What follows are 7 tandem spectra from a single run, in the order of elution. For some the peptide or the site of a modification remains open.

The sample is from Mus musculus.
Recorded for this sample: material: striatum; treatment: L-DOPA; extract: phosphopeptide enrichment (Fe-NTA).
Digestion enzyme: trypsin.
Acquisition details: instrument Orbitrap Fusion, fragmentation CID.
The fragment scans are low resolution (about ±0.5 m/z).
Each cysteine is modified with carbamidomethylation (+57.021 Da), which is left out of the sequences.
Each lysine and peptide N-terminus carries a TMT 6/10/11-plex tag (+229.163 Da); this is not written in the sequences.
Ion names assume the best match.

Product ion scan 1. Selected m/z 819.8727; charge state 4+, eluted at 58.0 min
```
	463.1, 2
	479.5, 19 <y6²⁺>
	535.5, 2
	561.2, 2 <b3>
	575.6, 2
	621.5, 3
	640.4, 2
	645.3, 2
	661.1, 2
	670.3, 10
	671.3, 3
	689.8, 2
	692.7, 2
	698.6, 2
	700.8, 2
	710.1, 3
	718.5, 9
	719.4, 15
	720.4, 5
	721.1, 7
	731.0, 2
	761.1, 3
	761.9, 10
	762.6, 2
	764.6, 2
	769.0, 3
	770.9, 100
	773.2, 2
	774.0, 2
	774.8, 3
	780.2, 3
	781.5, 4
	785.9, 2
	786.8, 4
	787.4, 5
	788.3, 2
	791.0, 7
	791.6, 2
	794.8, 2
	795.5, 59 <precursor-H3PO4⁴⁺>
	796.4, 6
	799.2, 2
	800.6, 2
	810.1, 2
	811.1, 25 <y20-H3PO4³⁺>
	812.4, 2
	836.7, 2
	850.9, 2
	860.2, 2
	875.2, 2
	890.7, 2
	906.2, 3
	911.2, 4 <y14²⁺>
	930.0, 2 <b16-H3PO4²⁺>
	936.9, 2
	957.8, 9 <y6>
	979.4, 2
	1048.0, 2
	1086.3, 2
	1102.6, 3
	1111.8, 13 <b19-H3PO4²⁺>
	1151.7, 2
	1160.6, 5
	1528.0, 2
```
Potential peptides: {"DTDSTGS[Phospho]PDRDGMQPSPHEPPYHSK": "45%", "DTDS[Phospho]TGSPDRDGMQPSPHEPPYHSK": "20%", "DTDST[Phospho]GSPDRDGMQPSPHEPPYHSK": "10%", "DTDSTGSPDRDGMQPS[Phospho]PHEPPYHSK": "5%", "another sequence or form": "20%"}
The fragments leave the site open.
From protein: SH3-containing GRB2-like protein 3-interacting protein 1 (Sgip1, Q8VD37) | Precursor neutral mass: 3275.462 Da

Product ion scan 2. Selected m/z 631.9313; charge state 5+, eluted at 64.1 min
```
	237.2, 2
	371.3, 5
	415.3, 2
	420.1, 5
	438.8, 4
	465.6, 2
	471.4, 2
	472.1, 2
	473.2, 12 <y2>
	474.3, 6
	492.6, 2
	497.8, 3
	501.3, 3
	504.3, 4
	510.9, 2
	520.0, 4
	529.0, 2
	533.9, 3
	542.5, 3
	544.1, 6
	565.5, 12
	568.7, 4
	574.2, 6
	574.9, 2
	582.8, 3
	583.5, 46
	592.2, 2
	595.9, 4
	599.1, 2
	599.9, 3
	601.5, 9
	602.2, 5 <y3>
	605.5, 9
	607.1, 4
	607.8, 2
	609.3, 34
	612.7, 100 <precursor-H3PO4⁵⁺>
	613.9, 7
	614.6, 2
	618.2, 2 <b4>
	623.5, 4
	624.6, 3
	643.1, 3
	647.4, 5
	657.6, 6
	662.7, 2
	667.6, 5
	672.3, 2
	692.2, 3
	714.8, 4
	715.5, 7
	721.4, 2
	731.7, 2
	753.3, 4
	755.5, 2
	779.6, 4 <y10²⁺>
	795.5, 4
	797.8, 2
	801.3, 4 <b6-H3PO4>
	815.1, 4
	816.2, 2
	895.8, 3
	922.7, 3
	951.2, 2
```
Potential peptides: {"ATTDNS[Phospho]PSSKAEDGPAKEEPK": "80%", "ATTDNSPS[Phospho]SKAEDGPAKEEPK": "10%", "ATTDNSPSS[Phospho]KAEDGPAKEEPK": "5%"}
The fragments leave the site open.
From protein: Neuromodulin (Gap43, P06837) | Precursor neutral mass: 3154.620 Da

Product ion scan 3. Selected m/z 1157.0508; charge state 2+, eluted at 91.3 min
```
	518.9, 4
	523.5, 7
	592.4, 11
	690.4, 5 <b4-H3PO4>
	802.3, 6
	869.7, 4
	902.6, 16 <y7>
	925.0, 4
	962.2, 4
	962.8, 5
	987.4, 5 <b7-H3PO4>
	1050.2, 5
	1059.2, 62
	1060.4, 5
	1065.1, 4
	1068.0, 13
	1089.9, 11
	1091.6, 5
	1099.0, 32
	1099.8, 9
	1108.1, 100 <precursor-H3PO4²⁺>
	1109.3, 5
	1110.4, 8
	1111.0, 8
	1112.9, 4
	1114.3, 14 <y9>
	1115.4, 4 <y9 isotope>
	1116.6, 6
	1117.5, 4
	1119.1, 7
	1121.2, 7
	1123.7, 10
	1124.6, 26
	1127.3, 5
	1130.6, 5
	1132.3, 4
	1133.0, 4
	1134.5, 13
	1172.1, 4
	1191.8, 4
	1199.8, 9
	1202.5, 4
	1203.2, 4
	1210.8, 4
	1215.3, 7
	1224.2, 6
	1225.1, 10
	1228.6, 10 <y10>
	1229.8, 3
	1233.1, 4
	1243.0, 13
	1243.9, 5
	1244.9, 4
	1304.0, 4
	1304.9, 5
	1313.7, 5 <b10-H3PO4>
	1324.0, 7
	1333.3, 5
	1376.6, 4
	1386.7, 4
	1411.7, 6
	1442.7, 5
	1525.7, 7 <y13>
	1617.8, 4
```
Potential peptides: {"SHS[Phospho]S[Phospho]PSLNPDASPVTAK": "50%", "S[Phospho]HSS[Phospho]PSLNPDASPVTAK": "30%", "another sequence or form": "20%"}
The fragments leave the site open.
Precursor neutral mass: 2312.087 Da

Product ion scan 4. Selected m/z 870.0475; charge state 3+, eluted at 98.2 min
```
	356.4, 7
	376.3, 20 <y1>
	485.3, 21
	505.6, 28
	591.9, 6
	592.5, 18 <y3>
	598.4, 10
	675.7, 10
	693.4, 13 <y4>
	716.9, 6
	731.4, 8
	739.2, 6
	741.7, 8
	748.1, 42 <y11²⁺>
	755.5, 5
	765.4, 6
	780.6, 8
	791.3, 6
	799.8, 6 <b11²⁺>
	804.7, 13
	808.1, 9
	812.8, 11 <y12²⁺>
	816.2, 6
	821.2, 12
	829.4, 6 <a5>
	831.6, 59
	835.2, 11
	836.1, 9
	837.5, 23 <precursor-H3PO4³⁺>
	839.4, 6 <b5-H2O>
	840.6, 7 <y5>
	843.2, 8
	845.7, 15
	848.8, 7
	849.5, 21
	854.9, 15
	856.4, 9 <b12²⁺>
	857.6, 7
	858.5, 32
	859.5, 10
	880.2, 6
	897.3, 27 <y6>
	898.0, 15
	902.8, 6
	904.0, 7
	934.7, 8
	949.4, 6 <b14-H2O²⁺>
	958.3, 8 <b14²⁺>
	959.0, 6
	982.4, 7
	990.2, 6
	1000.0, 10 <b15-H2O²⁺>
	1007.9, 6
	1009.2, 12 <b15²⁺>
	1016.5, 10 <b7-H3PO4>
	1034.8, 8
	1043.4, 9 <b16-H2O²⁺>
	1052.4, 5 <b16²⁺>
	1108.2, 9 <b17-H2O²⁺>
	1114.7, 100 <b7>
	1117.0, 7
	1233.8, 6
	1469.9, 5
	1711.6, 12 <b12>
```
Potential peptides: {"ES[Phospho]ESDQEPEEEIGM[Oxidation]TSEK": "60%", "ESES[Phospho]DQEPEEEIGM[Oxidation]TSEK": "35%"}
The fragments leave the site open.
From protein: Ankyrin-2 (Ank2, Q8C8R3) | Precursor neutral mass: 2607.121 Da

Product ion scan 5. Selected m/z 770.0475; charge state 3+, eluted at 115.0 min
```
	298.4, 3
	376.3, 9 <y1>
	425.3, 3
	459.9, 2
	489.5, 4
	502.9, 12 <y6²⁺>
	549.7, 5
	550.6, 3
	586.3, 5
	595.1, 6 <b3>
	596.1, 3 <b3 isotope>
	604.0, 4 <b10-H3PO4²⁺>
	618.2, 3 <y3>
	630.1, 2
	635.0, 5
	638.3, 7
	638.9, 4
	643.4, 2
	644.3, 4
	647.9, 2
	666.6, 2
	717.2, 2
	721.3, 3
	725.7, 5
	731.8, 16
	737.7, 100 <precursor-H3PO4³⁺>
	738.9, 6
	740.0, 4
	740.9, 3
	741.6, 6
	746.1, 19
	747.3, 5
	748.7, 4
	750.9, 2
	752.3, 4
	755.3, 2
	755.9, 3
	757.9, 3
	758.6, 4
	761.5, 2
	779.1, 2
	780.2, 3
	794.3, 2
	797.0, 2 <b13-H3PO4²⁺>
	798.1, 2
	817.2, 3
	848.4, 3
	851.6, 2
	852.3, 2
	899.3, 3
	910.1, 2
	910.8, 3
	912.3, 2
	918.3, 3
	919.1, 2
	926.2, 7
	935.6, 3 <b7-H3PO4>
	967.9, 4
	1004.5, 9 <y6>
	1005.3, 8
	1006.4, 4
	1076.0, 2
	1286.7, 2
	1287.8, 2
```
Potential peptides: {"LDHALSS[Phospho]PSSPCEEIK": "60%", "LDHALSSPSS[Phospho]PCEEIK": "20%", "LDHALS[Phospho]SPSSPCEEIK": "15%"}
The fragments leave the site open.
From protein: Phytanoyl-CoA hydroxylase-interacting protein-like (Phyhipl, Q8BGT8) | Precursor neutral mass: 2307.121 Da

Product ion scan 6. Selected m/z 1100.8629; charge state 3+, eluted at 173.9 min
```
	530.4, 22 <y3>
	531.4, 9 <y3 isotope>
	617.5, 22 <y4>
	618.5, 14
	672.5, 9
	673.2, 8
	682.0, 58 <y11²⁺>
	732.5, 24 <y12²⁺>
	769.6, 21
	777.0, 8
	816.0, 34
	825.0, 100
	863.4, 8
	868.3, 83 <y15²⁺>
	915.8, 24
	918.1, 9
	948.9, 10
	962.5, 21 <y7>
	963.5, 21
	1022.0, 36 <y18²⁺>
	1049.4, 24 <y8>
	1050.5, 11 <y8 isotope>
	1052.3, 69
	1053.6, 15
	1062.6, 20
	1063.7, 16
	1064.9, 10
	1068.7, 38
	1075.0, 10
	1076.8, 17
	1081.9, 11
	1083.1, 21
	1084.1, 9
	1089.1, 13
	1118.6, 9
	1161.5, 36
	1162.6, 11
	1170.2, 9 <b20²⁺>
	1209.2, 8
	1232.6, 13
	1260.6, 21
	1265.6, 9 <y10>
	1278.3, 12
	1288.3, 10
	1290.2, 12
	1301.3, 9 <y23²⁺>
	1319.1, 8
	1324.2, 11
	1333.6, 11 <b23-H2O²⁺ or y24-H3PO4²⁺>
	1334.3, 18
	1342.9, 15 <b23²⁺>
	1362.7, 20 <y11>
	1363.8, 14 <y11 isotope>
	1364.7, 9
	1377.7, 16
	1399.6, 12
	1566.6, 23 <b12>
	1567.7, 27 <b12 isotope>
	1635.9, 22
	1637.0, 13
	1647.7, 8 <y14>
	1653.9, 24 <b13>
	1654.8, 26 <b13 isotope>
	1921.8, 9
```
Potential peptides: {"GYSYFTGSS[Phospho]PPLSPSTPSESPTFSPGK": "25%", "GYSYFTGS[Phospho]SPPLSPSTPSESPTFSPGK": "20%", "GYSYFT[Phospho]GSSPPLSPSTPSESPTFSPGK": "20%", "GYS[Phospho]YFTGSSPPLSPSTPSESPTFSPGK": "10%", "another sequence or form": "25%"}
The fragments leave the site open.
Precursor neutral mass: 3299.567 Da

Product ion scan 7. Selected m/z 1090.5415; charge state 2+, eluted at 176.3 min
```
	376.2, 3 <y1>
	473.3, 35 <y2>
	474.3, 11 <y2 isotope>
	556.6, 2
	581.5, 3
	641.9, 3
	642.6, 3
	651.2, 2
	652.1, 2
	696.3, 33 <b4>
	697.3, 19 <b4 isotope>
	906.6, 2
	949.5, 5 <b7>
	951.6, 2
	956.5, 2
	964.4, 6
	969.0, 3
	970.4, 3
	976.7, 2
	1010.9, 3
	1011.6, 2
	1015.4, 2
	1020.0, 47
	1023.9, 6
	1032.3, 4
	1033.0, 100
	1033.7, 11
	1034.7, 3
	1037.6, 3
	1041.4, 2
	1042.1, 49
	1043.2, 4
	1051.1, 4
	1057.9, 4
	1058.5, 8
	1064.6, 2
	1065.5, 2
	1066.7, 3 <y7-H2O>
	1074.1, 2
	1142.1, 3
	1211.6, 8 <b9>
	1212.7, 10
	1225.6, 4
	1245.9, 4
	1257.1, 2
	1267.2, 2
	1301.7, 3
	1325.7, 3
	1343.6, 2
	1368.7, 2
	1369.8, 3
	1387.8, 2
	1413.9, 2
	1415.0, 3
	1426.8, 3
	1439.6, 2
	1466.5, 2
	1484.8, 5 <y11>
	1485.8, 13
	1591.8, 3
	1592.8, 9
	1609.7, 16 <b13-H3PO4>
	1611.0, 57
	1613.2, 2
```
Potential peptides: {"GMYDGPVFDLTTT[Phospho]PK": "75%", "GMYDGPVFDLT[Phospho]TTPK": "10%", "GMYDGPVFDLTT[Phospho]TPK": "10%"}
The fragments leave the site open.
From protein: Dihydropyrimidinase-related protein 3 (Dpysl3, Q62188) | Precursor neutral mass: 2179.068 Da